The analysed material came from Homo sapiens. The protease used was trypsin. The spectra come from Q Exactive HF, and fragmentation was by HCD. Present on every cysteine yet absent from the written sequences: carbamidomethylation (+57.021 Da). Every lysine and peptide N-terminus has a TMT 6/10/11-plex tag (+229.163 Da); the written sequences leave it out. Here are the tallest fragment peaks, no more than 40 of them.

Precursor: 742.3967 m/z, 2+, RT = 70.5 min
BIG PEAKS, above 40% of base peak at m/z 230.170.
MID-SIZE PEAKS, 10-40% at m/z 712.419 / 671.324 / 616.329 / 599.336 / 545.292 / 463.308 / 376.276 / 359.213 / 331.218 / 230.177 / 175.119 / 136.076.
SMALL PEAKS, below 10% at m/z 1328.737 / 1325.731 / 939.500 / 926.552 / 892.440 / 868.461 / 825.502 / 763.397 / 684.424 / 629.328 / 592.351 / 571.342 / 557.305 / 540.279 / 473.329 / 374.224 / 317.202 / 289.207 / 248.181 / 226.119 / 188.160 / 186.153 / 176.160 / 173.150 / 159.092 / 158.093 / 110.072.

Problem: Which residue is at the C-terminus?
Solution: K, that is, lysine.

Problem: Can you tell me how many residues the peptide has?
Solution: The peptide has 8 residues.

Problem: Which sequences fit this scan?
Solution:
1. EWAFEESK - 99%

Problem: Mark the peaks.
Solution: immonium W 159.09 | tag ion 230.17 | a1 331.22 | b1 359.21 | y1 376.28 | y2 463.31 | b2 545.29 | y3 592.35 | b3 616.33 | b4 763.40 | y5 868.46 | b5 892.44 | y6 939.50

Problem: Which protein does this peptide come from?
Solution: L-aminoadipate-semialdehyde dehydrogenase-phosphopantetheinyl transferase (AASDHPPT, Q9NRN7), residues 227 to 234.

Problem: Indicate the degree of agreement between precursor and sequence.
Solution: Calculation gives m/z 742.3953, hence an error of +1.9 ppm.

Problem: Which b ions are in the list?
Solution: b1, b2, b3, b4 and b5.

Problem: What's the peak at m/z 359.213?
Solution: The peak at m/z 359.213 belongs to b1, i.e. the first residue (E), charge 1+.